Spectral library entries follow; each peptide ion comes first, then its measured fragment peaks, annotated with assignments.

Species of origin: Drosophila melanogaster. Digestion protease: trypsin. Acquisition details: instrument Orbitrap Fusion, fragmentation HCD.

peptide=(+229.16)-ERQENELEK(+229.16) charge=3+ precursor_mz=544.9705
218.149	163	?
230.170	953	tag ion
258.160	169	b2^2+
359.212	157	b1
372.713	262	?
376.275	656	y1
386.710	196	b4^2+
443.732	206	b5^2+
473.328	131	?
487.307	236	y2-H2O
494.255	727	?
498.286	262	b2-NH3
505.317	999	y2
508.253	570	b6^2+
515.313	177	b2
550.797	160	y7-H2O^2+
564.795	198	b7^2+
618.402	560	y3
626.345	343	b3-NH3
629.315	255	b8^2+
638.320	383	?
702.368	156	?
729.375	225	?
730.880	149	?
737.887	987	?
739.891	512	?
747.446	176	y4
755.388	321	b4-NH3
861.486	186	y5
869.430	244	b5-NH3
931.541	149	?
987.504	180	a6
998.472	308	b6-NH3
1015.499	289	b6
1229.631	144	a8
1257.625	147	b8
1316.641	385	?
1318.640	130	?
1322.661	191	?
1324.655	156	?
Estimated confidence: high

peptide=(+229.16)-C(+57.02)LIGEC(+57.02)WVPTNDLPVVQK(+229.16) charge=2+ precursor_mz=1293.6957
110.072	162	?
136.076	228	?
138.055	387	?
204.086	176	?
227.963	724	?
230.170	999	tag ion
251.150	460	?
263.200	148	?
352.601	147	?
362.206	171	a1
373.188	149	?
376.276	478	y1
390.202	536	b1
398.219	305	?
428.177	347	PTND internal
475.291	276	a2
503.284	742	b2
504.335	337	y2
557.744	147	?
584.310	140	?
603.403	461	y3
616.368	532	b3
643.816	146	?
673.393	195	b4
766.837	133	?
774.434	173	a5
799.523	842	y5
802.433	547	b5
871.450	309	?
912.610	460	y6
939.469	162	?
962.461	681	b6
1057.537	196	?
1120.546	590	a7
1148.546	573	b7
1219.615	163	a8
1247.610	656	b8
1339.775	422	y10
1491.642	223	?
2585.041	149	?
Estimated confidence: high

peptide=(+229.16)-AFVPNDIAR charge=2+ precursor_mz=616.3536
110.071	116	?
112.087	162	immonium R-NH3
136.076	227	?
158.092	224	y1-NH3
175.119	999	y1
189.078	108	?
212.103	172	PN internal
227.962	306	?
229.129	131	y2-NH3
230.170	831	tag ion
248.181	103	?
251.102	542	?
258.144	135	?
273.212	132	a1
279.097	160	?
288.203	243	?
301.207	317	b1
327.129	376	PND internal
359.213	180	?
359.240	384	y3
376.276	298	?
412.219	127	?
448.276	596	b2
452.225	190	?
458.281	106	?
487.271	130	?
489.360	119	?
503.285	205	?
547.344	714	b3
588.319	202	?
601.318	108	?
668.335	130	y6-NH3
685.362	294	y6
727.282	228	?
840.364	185	?
873.466	432	b6
931.500	149	y8
953.452	116	?
1073.574	389	?
1076.584	199	?
Estimated confidence: high

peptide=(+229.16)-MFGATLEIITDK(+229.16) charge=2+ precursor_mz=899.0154
110.071	191	?
120.081	269	immonium F
136.076	161	?
138.055	104	?
144.065	100	?
158.092	67	?
159.091	67	?
167.092	109	?
173.128	83	?
175.119	84	?
204.087	111	?
227.956	172	?
227.967	129	?
230.169	999	tag ion
333.216	137	a1
361.209	243	b1
376.275	547	y1
414.290	118	?
491.302	86	y2
508.279	105	b2
565.300	101	b3
592.349	203	y3
636.338	82	b4
674.374	66	?
705.433	116	y4
709.387	81	a5
737.383	224	b5
818.517	137	y5
850.467	115	b6
937.494	65	?
947.561	70	y6
979.509	365	b7
990.515	95	?
1016.553	89	?
1060.644	64	y7
1092.596	190	b8
1205.674	91	b9
1421.752	87	b11
1638.906	67	?
1640.775	77	?
Estimated confidence: high

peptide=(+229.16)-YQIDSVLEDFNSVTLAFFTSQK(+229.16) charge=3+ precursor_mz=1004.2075
120.081	999	immonium F
136.076	213	immonium Y
215.139	161	TL internal
227.957	564	?
227.967	124	?
230.170	520	tag ion
235.108	193	?
243.133	220	LE internal
358.161	162	LED internal
376.276	591	y1
459.251	136	?
473.329	356	?
504.335	316	y2
521.292	247	b2
591.367	337	y3
634.375	130	b3
666.346	119	?
692.415	320	y4
749.401	418	b4
766.417	173	?
811.900	123	?
818.424	177	b5-H2O
836.435	519	b5
839.483	328	y5
935.503	770	b6
949.534	165	?
986.550	372	y6
1038.570	154	?
1048.589	295	b7
1057.588	396	y7
1064.562	184	?
1065.569	260	?
1158.630	187	?
1177.632	279	b8
1272.706	120	?
1292.660	494	b9
1640.799	125	b12
2080.709	117	?
2240.095	133	?
2457.254	121	?
Estimated confidence: fairly high